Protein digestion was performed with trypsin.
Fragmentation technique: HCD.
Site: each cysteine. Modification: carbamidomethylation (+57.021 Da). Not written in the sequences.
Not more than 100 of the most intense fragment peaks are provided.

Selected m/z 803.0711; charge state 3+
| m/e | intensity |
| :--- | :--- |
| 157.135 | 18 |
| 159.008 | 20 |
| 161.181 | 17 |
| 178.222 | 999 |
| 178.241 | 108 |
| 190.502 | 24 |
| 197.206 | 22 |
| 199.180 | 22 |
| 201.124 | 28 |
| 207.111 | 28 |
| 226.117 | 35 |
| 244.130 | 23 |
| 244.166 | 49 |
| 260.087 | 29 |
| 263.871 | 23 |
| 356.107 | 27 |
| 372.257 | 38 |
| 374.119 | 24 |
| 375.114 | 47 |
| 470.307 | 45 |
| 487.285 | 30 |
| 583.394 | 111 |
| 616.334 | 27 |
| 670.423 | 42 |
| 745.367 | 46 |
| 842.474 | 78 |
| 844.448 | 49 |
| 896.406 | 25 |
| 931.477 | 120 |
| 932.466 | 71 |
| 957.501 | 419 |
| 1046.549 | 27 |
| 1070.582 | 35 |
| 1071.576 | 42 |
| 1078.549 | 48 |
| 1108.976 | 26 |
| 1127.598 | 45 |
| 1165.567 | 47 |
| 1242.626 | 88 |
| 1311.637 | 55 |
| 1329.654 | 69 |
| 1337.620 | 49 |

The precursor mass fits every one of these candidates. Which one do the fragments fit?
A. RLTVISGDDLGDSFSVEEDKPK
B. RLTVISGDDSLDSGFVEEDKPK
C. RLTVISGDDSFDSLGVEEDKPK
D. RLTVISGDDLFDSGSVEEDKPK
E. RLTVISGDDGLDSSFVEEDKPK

Answer A: RLTVISGDDLGDSFSVEEDKPK. A count of matched b and y ions gives 19 for A, 11 for B, 11 for C, 14 for D and 16 for E.

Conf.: almost certain
Identified fragments: 244.17 [y2] | 372.26 [y3] | 487.29 [y4] | 616.33 [y5] | 745.37 [y6] | 844.45 [y7] | 931.48 [y8] | 1078.55 [y9] | 1165.57 [y10] | 1337.62 [y12] | 470.31 [b4] | 583.39 [b5] | 670.42 [b6] | 842.47 [b8] | 957.50 [b9] | 1070.58 [b10] | 1127.60 [b11] | 1242.63 [b12] | 1329.65 [b13] | 1311.64 [b13-H2O] | 201.12 [internal TV] | 244.13 [internal DK] | 260.09 [internal SGD] | 356.11 [internal EED-H2O] | 374.12 [internal EED] | 375.11 [internal SGDD] | 1071.58 [b10 iso1]